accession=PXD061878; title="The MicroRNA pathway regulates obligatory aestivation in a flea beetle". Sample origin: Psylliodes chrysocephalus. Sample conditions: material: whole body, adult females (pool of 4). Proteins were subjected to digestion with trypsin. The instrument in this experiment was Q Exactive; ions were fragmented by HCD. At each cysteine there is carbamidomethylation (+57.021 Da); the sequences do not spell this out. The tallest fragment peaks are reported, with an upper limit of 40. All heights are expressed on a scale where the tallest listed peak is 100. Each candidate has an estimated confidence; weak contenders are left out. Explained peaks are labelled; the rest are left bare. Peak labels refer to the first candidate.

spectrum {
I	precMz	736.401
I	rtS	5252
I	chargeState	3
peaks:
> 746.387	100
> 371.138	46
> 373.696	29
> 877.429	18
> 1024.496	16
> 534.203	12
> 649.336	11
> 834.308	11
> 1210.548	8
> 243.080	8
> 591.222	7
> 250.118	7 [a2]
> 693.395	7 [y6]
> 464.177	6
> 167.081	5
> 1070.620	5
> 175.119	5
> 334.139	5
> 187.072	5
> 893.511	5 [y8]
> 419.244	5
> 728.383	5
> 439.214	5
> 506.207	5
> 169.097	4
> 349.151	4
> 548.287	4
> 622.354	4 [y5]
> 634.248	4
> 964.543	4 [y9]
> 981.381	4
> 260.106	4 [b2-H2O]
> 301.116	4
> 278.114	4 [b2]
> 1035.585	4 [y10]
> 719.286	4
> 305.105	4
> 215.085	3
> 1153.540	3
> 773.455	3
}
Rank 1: NYINLCIPAIAASIAYQALK
Reliability: fairly confident
PTMs: only the fixed ones; Theoretical neutral mass: 2206.1820 Da; Matched intensity: 9%; Cleavages seen: 6 of 19; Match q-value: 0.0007; Taxon: Psylliodes chrysocephalus